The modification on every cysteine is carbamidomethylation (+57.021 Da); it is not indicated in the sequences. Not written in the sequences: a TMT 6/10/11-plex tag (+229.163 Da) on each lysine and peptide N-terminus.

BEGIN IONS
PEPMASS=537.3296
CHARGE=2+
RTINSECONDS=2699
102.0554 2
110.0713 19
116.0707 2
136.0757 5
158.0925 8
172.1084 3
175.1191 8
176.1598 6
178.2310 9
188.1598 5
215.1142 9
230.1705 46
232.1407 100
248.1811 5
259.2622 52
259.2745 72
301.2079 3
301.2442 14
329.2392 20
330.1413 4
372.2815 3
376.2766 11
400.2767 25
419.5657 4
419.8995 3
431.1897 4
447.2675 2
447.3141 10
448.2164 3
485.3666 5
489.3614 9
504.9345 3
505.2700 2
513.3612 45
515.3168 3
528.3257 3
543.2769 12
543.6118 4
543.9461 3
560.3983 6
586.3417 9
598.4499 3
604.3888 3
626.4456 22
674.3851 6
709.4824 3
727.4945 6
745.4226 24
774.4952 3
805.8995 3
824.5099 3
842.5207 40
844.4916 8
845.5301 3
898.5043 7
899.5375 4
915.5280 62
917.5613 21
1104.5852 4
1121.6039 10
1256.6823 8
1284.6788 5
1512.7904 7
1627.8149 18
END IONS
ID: VALITDGR
Reliability: very strong, 99%
Mods: only the fixed ones
Calculated monoisotopic mass: 1072.6443 Da
Precursor mass error: +0.3 ppm
Matched intensity: 49%
Cleavages seen: 7 of 7
Neutral mass: 1072.645 Da
Residues whose order the peaks leave open: none
What each peak is:
- y(1)-NH3, 158.0925
- y(1), 175.1191
- y(2)-NH3, 215.1142
- cleaved tag, 230.1705
- y(2), 232.1407
- a(1), 301.2442
- b(1), 329.2392
- y(3)-NH3, 330.1413
- a(2), 372.2815
- b(2), 400.2767
- y(4)-NH3, 431.1897
- y(4), 448.2164
- a(3), 485.3666
- b(3), 513.3612
- prec-H2O²⁺, 528.3257
- a(4), 598.4499
- b(4), 626.4456
- y(6), 674.3851
- b(5)-H2O, 709.4824
- b(5), 727.4945
- y(7), 745.4226
- b(6)-H2O, 824.5099
- b(6), 842.5207
- b(7), 899.5375

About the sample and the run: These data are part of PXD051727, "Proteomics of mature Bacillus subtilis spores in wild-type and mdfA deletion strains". Source species: Bacillus subtilis PY79. Experimental condition: strain: PY79; material: mature spores; extract: high pH reversed-phase peptide fraction; fraction: 4. Digested with trypsin. Source instrument: Orbitrap Fusion.